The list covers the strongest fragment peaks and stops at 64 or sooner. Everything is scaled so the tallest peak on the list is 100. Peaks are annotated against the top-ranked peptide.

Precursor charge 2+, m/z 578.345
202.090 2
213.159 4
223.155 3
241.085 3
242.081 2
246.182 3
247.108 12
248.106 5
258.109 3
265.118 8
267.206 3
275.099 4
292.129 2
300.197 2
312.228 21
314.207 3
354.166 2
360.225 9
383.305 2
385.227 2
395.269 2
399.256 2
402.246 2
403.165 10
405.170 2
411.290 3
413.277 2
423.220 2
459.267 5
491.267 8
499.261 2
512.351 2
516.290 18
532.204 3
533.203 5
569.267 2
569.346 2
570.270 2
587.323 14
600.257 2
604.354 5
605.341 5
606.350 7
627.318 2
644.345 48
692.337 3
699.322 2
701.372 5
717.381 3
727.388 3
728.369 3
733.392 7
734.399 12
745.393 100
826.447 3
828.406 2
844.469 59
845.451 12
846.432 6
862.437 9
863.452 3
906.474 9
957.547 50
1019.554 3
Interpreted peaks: 402.246 y4, 459.267 y5, 516.290 y6, 587.323 y7, 644.345 y8, 745.393 y9, 844.469 y10, 957.547 y11, 312.228 b3, 411.290 b4, 512.351 b5, 385.227 y4-NH3, 499.261 y6-NH3, 627.318 y8-NH3, 727.388 y9-H2O, 728.369 y9-NH3, 826.447 y10-H2O, 569.346 precursor-H2O(2+), 213.159 VI internal, 314.207 IVT internal, 413.277 VIVT internal
Sequence: VVIVTGAGGGLGR
Confidence in the match: 0.99
Mods: none
Formula: C50H90N16O15
Monoisotopic mass: 1154.6772 Da
Cleavages seen: 8 of 12
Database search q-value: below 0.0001
Taxon: Oncorhynchus mykiss
Measured neutral mass: 1154.675 Da
Order not fixed by the main ion series: G10-R13

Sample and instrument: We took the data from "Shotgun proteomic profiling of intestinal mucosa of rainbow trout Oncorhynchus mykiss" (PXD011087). Sample species: Oncorhynchus mykiss. Conditions of this sample: material: posterior intestinal mucosa; treatment: Yersinia ruckeri biotype 2 (A7959-11) bath exposure; time: 3 days post exposure; extract: FASP tryptic digest. Cleavage enzyme: trypsin. Note that the instrument was TripleTOF 5600.